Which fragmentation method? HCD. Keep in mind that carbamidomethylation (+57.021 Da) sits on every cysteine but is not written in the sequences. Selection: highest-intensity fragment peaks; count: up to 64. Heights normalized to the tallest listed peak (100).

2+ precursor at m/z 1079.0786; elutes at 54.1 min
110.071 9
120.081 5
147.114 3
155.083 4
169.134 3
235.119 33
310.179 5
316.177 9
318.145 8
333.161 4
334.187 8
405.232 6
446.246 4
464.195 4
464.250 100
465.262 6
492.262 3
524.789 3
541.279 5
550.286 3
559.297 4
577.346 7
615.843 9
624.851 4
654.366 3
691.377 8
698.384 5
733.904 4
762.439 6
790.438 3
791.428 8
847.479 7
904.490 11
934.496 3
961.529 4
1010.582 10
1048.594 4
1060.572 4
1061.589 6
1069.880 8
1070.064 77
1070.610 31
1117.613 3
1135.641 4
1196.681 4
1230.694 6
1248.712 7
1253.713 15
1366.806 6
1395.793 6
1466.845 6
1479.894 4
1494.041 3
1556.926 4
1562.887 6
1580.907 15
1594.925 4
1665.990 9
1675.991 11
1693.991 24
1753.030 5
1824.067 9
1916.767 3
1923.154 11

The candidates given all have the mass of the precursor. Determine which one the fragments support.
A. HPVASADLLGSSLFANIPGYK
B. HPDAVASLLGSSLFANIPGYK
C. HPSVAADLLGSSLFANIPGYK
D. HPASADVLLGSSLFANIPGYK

A fits best. Series b and y, matched ions: 11 for A, 8 for B, 9 for C and 8 for D.

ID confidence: fairly high
Marked peaks: 147.11 y1; 310.18 y2; 464.25 y4; 577.35 y5; 691.38 y6; 235.12 b2; 334.19 b3; 405.23 b4; 492.26 b5; 904.49 b9; 961.53 b10; 698.38 b14^2; 733.90 b15^2; 316.18 b3-18; 559.30 b12-18^2; 615.84 b13-18^2; 1070.06 p-18^2; 155.08 int PG; 318.15 int PGY; 110.07 imm(H); 120.08 imm(F)